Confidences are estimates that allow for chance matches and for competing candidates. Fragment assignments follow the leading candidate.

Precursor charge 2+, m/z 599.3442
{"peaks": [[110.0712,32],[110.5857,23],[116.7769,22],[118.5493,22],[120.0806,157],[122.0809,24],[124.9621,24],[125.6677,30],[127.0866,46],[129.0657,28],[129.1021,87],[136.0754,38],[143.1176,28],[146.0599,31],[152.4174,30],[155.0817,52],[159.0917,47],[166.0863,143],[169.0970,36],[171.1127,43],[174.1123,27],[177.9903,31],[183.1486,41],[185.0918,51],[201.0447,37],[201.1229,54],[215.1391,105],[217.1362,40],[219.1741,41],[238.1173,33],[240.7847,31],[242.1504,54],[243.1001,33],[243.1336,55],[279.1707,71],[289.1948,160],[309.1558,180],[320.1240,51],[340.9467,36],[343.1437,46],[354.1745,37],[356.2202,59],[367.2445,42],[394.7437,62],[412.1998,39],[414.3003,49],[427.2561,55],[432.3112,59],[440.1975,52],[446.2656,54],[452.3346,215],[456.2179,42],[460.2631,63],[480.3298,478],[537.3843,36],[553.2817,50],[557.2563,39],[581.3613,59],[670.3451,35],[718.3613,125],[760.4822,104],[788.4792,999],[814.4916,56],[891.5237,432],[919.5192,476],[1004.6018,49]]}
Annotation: 166.0863 = y1 +F | 279.1707 = y2 +L | 718.3613 = y6 | 367.2445 = b3 +RPL | 480.3298 = b4 +I | 289.1948 = b5^2 +P | 788.4792 = b7 +PN | 394.7437 = b7^2 | 919.5192 = b8 +M | 460.2631 = b8^2 | 452.3346 = a4 | 760.4822 = a7 | 891.5237 = a8 | 309.1558 = int(PPN) | 343.1437 = int(PNM) | 440.1975 = int(PPNM) | 553.2817 = int(PPNML) | 120.0806 = imm. F
Best candidate: RPLIPPNMLF (secure, 99%)
Molecular formula: C57H92N14O12S
Calculated mass: 1196.6740 Da
Precursor mass error: -0.1 ppm
Share of listed intensity explained: 65%
Backbone bonds with an ion: 6 of 9
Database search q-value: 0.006
Neutral mass: 1196.674 Da
Order not shown by the fragments: R1-L3, P6-N7

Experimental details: The sample material stems from Caenorhabditis elegans. The sample: strain: syp-4::ha(ie29); gfp::cosa-1(meIs8); genotype: HA-tagged SYP-4, GFP-tagged COSA-1; material: meiotic nuclei from germline; time: young adult (48 hours after L1); medium: peptone-enriched nematode growth medium with E. coli OP50; treatment: bait: anti-HA antibody (SYP-4::HA); extract: anti-HA immunoprecipitation, in-gel digestion. Digest: chymotrypsin.